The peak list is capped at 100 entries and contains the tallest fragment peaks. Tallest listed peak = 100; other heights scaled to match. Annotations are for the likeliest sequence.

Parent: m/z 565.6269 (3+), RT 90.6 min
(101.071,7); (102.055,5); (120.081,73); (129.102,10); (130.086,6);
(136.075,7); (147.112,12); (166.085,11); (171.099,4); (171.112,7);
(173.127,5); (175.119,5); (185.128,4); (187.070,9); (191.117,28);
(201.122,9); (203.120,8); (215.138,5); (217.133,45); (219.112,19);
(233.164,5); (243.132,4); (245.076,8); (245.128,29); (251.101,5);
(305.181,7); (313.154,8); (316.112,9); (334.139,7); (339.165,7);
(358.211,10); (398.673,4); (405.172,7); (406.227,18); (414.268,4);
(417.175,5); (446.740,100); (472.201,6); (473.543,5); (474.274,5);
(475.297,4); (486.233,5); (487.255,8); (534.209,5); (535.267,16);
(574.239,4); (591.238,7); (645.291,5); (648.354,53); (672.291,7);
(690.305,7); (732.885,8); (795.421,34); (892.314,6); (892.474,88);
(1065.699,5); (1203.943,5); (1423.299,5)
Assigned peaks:
y1 +K 147.112
y3 +SA 305.181
y4 +T 406.227
y5 +E 535.267
y6 +L 648.354
y7 +F 795.421
y8 +P 892.474
y8^2+ 446.740
b2 +AF 219.112
b4 +AD 405.172
b7 +EVG 690.305
y1-H2O 129.102
y1-NH3 130.086
y2-NH3 201.122
b7-H2O 672.291
a2 191.117
internal-GI 171.112
internal-AD 187.070
internal-LE-CO 215.138
internal-PF-CO 217.133
internal-LE 243.132
internal-DE 245.076
internal-PF 245.128
internal-ADE 316.112
internal-FAD 334.139
internal-IPF 358.211
internal-PFLE 487.255
E immonium 102.055
F immonium 120.081
ID: AFADEVGIPFLETSAK - 0.98
Formula: C78H119N17O25 | Calculated monoisotopic mass: 1693.8563 Da | Explained intensity: 79% | Bonds covered: 10 of 15 | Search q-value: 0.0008 | Protein match: Uncharacterized protein (AXG93_1860s1430, A0A176VFV6) | Species: Marchantia polymorpha | Neutral mass: 1693.859 Da | Residues the ladder does not order: A1-F2, A3-D4, E5-G7, S14-A15

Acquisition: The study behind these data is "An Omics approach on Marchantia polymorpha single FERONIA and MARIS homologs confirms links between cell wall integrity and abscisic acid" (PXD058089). The analysed material came from Marchantia polymorpha. Sample conditions: run type: fraction series; material: thallus with rhizoids; pooled conditions: Tak-1, Tak-2, Mpfer-1, Mpmri-1; extract: strong cation exchange fractionation; fraction: SCX fraction 5. Protease for the digest: trypsin. These are HCD spectra acquired on Q Exactive Plus.